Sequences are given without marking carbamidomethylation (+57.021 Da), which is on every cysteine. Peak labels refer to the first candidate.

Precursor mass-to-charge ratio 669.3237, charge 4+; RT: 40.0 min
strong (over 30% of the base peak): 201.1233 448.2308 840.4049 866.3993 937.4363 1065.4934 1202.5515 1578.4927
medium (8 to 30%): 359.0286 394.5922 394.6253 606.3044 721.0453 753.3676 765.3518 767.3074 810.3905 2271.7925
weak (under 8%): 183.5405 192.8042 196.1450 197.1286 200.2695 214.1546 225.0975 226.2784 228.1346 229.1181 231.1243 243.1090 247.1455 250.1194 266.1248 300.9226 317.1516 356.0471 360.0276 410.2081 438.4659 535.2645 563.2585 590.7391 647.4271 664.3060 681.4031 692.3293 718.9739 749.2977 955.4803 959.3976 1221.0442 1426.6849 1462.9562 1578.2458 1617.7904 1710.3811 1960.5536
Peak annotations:
201.1233  a(2)+
225.0975  int HS
228.1346  int NL
229.1181  b(2)+
243.1090  int QN
266.1248  int HQ
448.2308  y(3)+
563.2585  y(4)+
664.3060  y(5)+
765.3518  y(6)+
866.3993  y(7)+
937.4363  y(8)+
1065.4934  y(9)+
1202.5515  y(10)+
Candidates, best first: {"DLQNAHSHLTQNLHQATTTDSWR": "highly likely"}
PTMs: none | Formula: C112H172N38O39 | Precursor mass error: +0.5 ppm | Share of listed intensity explained: 48%

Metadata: Taxonomy: Schistosoma mansoni. Experimental condition: material: esophageal fragment; time: adult, 45 days after mouse infection. Digestion protease: trypsin.